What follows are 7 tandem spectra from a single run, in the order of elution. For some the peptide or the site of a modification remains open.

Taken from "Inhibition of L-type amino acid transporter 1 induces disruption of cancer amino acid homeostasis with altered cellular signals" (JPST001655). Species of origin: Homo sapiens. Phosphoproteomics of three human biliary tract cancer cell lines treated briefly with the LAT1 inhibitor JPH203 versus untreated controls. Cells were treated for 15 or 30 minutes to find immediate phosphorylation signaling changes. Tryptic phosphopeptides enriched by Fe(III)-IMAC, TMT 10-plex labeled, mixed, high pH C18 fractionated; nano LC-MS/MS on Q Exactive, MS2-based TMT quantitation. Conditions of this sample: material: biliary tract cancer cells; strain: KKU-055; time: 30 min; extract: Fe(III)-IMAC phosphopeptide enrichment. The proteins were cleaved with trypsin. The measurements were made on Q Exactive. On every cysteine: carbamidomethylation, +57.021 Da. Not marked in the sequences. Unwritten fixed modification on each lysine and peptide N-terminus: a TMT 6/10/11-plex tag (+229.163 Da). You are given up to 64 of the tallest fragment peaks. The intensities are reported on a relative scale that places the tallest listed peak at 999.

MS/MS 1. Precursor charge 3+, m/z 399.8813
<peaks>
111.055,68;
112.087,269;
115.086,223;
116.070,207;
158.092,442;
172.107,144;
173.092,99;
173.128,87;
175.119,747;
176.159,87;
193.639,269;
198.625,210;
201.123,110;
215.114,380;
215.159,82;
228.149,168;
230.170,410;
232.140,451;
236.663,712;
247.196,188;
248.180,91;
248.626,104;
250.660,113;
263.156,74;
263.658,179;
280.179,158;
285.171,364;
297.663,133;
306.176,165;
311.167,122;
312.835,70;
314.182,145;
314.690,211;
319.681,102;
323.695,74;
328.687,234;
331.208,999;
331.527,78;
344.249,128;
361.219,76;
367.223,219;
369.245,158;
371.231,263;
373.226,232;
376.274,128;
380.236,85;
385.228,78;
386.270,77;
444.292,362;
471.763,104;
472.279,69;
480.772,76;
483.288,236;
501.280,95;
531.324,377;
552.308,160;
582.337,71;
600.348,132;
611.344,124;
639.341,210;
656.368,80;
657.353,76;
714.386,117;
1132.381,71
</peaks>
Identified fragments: y1 +R = 175.119, y2 +G = 232.140, y3 +V = 331.208, y4 +I = 444.292, y5 +S = 531.324, b1 +R = 386.270, b1 2+ = 193.639, b2 2+ +N = 250.660, y1-NH3 = 158.092, y2-NH3 = 215.114, y3-NH3 = 314.182, y6-H3PO4 = 600.348, y7-H3PO4 = 714.386, b2-NH3 = 483.288, b3-H3PO4 2+ = 285.171, b4-H3PO4 = 656.368, b4-H3PO4 2+ = 328.687, b5-H3PO4 2+ = 385.228, p-H3PO4 3+ = 367.223, SI-CO internal = 173.128, SI internal = 201.123, Imm-R-NH3 = 112.087, cleaved tag = 230.170
Sequence: RNS[Phospho]SIVGR
Probability: 99%
Chemical formula: C43[13C]4H86N16[15N]O17P
Precursor error: -0.8 ppm
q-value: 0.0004
Taxon: Homo sapiens
Precursor neutral mass: 1196.622 Da

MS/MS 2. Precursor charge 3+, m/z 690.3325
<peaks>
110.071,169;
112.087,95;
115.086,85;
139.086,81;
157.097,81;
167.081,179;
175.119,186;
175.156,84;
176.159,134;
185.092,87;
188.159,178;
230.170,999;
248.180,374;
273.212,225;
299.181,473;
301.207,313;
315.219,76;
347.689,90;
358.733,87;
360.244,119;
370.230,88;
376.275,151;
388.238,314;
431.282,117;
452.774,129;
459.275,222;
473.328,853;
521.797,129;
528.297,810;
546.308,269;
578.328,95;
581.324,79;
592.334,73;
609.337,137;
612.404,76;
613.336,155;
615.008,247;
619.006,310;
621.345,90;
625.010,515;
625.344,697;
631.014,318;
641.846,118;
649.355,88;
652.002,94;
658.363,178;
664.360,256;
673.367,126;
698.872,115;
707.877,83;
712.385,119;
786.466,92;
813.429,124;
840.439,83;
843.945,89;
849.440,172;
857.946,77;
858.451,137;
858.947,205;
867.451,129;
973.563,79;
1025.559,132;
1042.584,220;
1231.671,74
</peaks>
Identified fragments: y1 +K = 376.275, y2 +P = 473.328, y3 2+ +R = 315.219, y4 2+ +S = 358.733, y6 2+ +TS = 452.774, b1 +A = 301.207, b2 +S = 388.238, b3 +A = 459.275, y3-NH3 = 612.404, y5-NH3 = 786.466, y7-H3PO4 = 973.563, y9-H3PO4 2+ = 581.324, y11-H3PO4 2+ = 673.367, b2-H2O = 370.230, b4-H3PO4 = 528.297, b5-H3PO4 = 625.344, b6-H3PO4 = 712.385, b7-H3PO4 = 813.429, a1 = 273.212, a2 = 360.244, a3 = 431.282, Imm-R-NH3 = 112.087, cleaved tag = 230.170
Sequence: ASAS[Phospho]PSTSS[Phospho]TSSRPK
Probability: 35%
Also possible: ASAS[Phospho]PSTS[Phospho]STSSRPK (confidence 20%); ASASPS[Phospho]TSS[Phospho]TSSRPK (confidence 10%); ASASPS[Phospho]TS[Phospho]STSSRPK (confidence 5%)
Precursor neutral mass: 2067.976 Da

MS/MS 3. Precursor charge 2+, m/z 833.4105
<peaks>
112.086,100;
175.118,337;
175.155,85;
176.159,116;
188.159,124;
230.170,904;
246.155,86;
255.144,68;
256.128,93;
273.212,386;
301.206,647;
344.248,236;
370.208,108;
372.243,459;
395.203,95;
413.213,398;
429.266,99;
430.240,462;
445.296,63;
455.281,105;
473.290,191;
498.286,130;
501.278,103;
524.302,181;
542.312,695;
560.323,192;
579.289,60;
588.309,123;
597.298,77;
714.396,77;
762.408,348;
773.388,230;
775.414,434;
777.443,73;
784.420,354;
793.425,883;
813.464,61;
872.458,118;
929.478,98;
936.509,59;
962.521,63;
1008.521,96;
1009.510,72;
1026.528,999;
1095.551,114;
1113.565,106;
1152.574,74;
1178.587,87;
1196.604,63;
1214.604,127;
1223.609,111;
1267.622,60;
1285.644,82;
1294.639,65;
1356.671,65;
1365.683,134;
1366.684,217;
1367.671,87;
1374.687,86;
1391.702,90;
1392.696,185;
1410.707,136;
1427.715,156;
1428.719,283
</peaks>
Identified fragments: y1 +R = 175.118, y4 +PGT = 430.240, y5 +A = 501.278, y6 +S = 588.309, y8 +GQ = 773.388, y9 +V = 872.458, y10 +G = 929.478, y11 +P = 1026.528, b1 +A = 301.206, b2 +A = 372.243, b3 +T = 473.290, y4-NH3 = 413.213, y11-H2O = 1008.521, y11-NH3 = 1009.510, y12-H3PO4 = 1095.551, y13-H3PO4 = 1196.604, b3-H2O = 455.281, b4-H3PO4 = 542.312, a1 = 273.212, a2 = 344.248, a3 = 445.296, p-H3PO4 2+ = 784.420, SAP internal = 256.128, Imm-R-NH3 = 112.086, cleaved tag = 230.170
Sequence: AATS[Phospho]PGVGQSAPGTR
Probability: 98%
Chemical formula: C63[13C]4H114N20[15N]O26P
Precursor error: -1.3 ppm
Taxon: Homo sapiens
Precursor neutral mass: 1664.806 Da

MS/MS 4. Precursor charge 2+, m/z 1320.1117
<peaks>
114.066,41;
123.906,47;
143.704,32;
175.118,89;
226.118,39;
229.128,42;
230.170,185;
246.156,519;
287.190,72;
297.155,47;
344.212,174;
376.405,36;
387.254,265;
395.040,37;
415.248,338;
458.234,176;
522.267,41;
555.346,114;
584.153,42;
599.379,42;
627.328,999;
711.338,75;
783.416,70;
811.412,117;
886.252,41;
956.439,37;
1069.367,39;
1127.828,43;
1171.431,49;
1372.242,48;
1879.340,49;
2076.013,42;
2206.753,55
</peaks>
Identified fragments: y1 +R = 175.118, y2 +A = 246.156, y4 +PD = 458.234, b1 +G = 287.190, b2 +G = 344.212, b3 +A = 415.248, b5 +PD = 627.328, b7 +PS = 811.412, y2-NH3 = 229.128, y7-H3PO4 = 711.338, a3 = 387.254, a7 = 783.416, QP internal = 226.118, PAQ internal = 297.155, PGAPAQ internal = 522.267, cleaved tag = 230.170
Sequence: GGAPDPSPGATATPGAPAQPSS[Phospho]PDAR
Probability: 75%
Also possible: GGAPDPSPGATATPGAPAQPS[Phospho]SPDAR (confidence 10%)
Taxon: Homo sapiens
Precursor neutral mass: 2638.209 Da

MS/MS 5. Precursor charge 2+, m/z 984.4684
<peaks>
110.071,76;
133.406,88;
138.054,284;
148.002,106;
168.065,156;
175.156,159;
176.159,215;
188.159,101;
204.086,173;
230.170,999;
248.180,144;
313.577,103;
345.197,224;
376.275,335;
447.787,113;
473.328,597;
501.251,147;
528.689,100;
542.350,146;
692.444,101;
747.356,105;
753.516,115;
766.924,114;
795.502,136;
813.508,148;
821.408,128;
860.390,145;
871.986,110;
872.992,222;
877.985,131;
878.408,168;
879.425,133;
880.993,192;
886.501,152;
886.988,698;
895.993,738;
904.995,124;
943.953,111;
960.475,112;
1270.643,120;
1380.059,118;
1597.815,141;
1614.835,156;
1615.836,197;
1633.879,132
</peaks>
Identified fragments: y1 +K = 376.275, y2 +P = 473.328, b1 +D = 345.197, y3-H3PO4 = 542.350, y5-H3PO4 = 795.502, y6-H3PO4 2+ = 447.787, b3-H3PO4 = 501.251, b6-H3PO4 = 878.408, cleaved tag = 230.170
Sequence: DSS[Phospho]FTEVPRS[Phospho]PK
Probability: 45%
Also possible: DS[Phospho]SFTEVPRS[Phospho]PK (confidence 35%); DSSFT[Phospho]EVPRS[Phospho]PK (confidence 20%)
Taxon: Homo sapiens
Precursor neutral mass: 1966.922 Da

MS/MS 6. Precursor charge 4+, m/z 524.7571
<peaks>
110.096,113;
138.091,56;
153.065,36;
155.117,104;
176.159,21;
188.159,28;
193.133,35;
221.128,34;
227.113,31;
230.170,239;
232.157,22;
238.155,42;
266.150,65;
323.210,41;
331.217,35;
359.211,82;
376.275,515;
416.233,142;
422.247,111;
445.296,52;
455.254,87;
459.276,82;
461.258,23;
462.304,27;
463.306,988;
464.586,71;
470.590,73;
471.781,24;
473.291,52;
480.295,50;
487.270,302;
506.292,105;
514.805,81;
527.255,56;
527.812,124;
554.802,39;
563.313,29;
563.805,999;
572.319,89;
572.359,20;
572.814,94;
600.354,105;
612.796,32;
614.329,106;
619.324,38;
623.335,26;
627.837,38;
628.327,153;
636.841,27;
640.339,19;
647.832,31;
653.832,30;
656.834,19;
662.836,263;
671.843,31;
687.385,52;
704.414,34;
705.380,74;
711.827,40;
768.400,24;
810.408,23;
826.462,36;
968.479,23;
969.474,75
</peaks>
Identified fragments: y1 +K = 376.275, y2 +S = 463.306, y2 2+ = 232.157, b1 +E = 359.211, b2 +G = 416.233, b3 +A = 487.270, b4 +L = 600.354, b5 +S = 687.385, b6 2+ +R = 422.247, b7 2+ +V = 471.781, b9 2+ +S[Phospho]D = 612.796, y2-H2O = 445.296, y4-H3PO4 2+ = 323.210, b6-NH3 = 826.462, b8-H3PO4 2+ = 506.292, b9-H3PO4 2+ = 563.805, b10-H3PO4 2+ = 628.327, b11-H3PO4 2+ = 711.827, a1 = 331.217, a3 = 459.276, a4 = 572.359, cleaved tag = 230.170
Sequence: EGALSRVS[Phospho]DES[Phospho]LSK
Probability: 98%
Chemical formula: C76[13C]8H146N20[15N]2O35P2
Precursor error: -0.6 ppm
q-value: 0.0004
Taxon: Homo sapiens
Precursor neutral mass: 2094.999 Da

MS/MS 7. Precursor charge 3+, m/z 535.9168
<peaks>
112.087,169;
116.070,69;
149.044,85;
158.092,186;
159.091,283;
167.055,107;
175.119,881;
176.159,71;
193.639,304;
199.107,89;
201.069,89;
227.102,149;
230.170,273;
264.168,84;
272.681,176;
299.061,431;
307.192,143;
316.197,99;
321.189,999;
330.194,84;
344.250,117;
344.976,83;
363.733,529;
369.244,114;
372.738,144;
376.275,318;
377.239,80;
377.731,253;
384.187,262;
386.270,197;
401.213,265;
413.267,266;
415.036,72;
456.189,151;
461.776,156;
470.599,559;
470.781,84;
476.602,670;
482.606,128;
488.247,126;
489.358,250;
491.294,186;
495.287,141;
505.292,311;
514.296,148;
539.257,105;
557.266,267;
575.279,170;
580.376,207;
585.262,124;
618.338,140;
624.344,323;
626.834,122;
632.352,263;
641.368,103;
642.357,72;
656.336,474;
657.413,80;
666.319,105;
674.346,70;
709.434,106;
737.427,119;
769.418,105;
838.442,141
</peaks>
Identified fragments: y1 +R = 175.119, y3 +PE = 401.213, y4 +S = 488.247, b1 +R = 386.270, b1 2+ = 193.639, y1-NH3 = 158.092, y3-NH3 = 384.187, y5-H3PO4 = 557.266, y6-H3PO4 = 656.336, y7-H3PO4 = 769.418, b3-H3PO4 = 641.368, b3-H3PO4 2+ = 321.189, b4-H3PO4 2+ = 377.731, Imm-R-NH3 = 112.087, Imm-W = 159.091, cleaved tag = 230.170
Sequence: RWS[Phospho]IVS[Phospho]SPER
Probability: 50%
Also possible: RWS[Phospho]IVSS[Phospho]PER (confidence 50%)
Taxon: Homo sapiens
Precursor neutral mass: 1604.729 Da